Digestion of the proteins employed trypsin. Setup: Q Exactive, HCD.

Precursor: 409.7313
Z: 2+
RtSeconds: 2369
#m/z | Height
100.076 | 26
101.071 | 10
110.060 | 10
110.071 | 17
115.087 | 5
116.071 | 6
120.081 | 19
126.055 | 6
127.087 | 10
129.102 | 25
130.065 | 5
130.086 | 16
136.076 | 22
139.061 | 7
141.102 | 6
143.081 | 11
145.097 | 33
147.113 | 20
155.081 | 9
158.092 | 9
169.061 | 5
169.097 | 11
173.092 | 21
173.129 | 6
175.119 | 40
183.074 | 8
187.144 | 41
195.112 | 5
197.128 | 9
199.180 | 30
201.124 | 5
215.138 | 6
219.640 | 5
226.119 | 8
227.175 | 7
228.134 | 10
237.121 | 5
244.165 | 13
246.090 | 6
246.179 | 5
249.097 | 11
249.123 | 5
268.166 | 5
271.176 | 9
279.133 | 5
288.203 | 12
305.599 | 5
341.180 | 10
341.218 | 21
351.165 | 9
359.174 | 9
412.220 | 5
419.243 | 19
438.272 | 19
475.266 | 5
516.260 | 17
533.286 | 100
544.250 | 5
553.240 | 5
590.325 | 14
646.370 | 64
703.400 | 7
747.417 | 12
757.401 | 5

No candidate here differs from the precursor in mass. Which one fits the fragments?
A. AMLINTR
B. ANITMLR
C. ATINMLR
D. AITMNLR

ATINMLR, choice C. Matching the b and y ions to the spectrum gives 2 for A, 4 for B, 7 for C and 4 for D.

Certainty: 99%
Labelled peaks: y1 = 175.119, y2 = 288.203, y3 = 419.243, y4 = 533.286, y5 = 646.370, y6 = 747.417, b2 = 173.092, y1-NH3 = 158.092, y2-NH3 = 271.176, y4-NH3 = 516.260, b2-H2O = 155.081, b3-H2O = 268.166, a2 = 145.097, int INM = 359.174